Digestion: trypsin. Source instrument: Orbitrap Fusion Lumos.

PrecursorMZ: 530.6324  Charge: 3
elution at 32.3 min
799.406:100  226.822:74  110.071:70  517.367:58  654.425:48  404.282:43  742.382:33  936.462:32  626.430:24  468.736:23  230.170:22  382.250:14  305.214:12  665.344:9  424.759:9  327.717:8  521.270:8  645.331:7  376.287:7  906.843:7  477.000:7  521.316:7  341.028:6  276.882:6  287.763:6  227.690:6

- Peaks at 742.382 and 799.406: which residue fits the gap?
  Gap: 57.024 | Match: glycine (G) | Residue mass: 57.021

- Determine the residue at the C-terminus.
  R (arginine).

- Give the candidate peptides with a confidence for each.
  (tmtpro)-VLHHGPDNAAVR
Match probability: 0.99

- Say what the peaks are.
  110.071 -> Imm-H | 305.214 -> tag ion | 327.717 -> b3^2+ | 376.287 -> a1 | 404.282 -> b1 | 424.759 -> b5^2+ | 468.736 -> y9^2+ | 517.367 -> b2 | 626.430 -> a3 | 645.331 -> y6 | 654.425 -> b3 | 742.382 -> y7 | 799.406 -> y8 | 936.462 -> y9